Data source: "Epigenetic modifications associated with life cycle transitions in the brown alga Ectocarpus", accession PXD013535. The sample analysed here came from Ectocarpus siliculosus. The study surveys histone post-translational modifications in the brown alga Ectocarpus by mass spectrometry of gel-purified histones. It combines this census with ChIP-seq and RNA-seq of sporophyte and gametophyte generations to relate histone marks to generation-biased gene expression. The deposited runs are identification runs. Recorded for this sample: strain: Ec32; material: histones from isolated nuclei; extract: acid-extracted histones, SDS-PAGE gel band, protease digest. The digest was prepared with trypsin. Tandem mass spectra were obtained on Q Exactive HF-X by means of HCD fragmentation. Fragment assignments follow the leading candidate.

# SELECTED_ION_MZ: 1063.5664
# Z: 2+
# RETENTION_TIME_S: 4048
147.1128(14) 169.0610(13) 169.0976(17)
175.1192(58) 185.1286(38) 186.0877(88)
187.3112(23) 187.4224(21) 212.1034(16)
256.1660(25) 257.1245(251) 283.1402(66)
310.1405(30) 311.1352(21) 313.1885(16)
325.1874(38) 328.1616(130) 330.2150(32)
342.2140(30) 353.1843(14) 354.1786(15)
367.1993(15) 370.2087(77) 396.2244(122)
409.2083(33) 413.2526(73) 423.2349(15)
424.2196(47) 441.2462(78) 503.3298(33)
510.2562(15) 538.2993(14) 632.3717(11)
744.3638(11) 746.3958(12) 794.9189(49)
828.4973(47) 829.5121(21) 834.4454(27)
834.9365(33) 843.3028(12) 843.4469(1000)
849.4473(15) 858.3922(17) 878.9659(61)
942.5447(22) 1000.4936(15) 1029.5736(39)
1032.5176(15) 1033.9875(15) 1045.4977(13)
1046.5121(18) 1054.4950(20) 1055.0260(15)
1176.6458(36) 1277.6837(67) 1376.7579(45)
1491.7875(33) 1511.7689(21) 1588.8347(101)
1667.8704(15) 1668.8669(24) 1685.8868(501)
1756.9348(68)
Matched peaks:
y1 175.1192
y4 503.3298
y5 632.3717
y7 828.4973
y8 942.5447
y9 1029.5736
y10 1176.6458
y11 1277.6837
y12 1376.7579
y13 1491.7875
y13²⁺ 746.3958
y14 1588.8347
y14²⁺ 794.9189
y15 1685.8868
y15²⁺ 843.4469
y16 1756.9348
y16²⁺ 878.9659
b2 186.0877
b3 257.1245
b4 370.2087
b5 441.2462
b6 538.2993
b9 849.4473
y15-H2O 1667.8704
y15-NH3 1668.8669
y15-H2O²⁺ 834.4454
y15-NH3²⁺ 834.9365
b2-NH3 169.0610
b4-NH3 353.1843
b5-H2O 423.2349
b5-NH3 424.2196
a4 342.2140
a5 413.2526
int(AP) 169.0976
int(AL) 185.1286
int(NP) 212.1034
int(ALA) 256.1660
int(PPD) 310.1405
int(QAL) 313.1885
int(PPDV) 409.2083
int(PPDVT) 510.2562
Possible sequences:
* GQALAPPDVTFSNPVESLKR (99%)
Molecular formula: C94H152N26O30
Precursor error: +0.7 ppm
Matched intensity: 82%
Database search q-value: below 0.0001
Source protein: Geranylgeranyl diphosphate reductase, chloroplastic (GGR, D7FRX5)
Location: 454-473
Organism: Ectocarpus siliculosus
Measured neutral mass: 2125.118 Da
Order not fixed by the main ion series: G1-Q2, P14-V15, S17-K19